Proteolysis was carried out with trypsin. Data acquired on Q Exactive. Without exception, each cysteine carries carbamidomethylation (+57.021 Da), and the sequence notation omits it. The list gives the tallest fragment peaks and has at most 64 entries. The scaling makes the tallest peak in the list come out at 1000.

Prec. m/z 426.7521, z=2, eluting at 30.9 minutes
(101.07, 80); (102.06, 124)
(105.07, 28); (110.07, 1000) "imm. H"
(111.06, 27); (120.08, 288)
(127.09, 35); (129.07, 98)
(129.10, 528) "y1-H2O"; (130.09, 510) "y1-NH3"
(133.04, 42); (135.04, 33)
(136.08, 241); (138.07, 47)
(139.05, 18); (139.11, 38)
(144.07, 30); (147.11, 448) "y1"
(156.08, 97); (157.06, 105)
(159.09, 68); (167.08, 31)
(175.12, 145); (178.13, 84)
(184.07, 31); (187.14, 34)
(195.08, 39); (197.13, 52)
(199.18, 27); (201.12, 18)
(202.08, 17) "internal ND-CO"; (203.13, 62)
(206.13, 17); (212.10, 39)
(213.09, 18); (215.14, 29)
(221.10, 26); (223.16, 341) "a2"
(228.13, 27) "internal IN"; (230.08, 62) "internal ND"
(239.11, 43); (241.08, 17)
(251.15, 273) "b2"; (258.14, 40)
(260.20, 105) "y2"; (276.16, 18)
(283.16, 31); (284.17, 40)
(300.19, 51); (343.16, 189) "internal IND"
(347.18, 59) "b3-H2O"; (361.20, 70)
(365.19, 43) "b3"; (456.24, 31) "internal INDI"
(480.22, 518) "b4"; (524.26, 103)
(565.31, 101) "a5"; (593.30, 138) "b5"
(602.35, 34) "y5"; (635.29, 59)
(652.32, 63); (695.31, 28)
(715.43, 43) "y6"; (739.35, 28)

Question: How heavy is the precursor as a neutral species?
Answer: Take the m/z, subtract 1.00728, multiply what remains by 2, and you get 851.490 Da.

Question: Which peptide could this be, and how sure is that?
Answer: {"HINDIIK": 0.98}

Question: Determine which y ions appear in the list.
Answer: y1, y2, y5 and y6.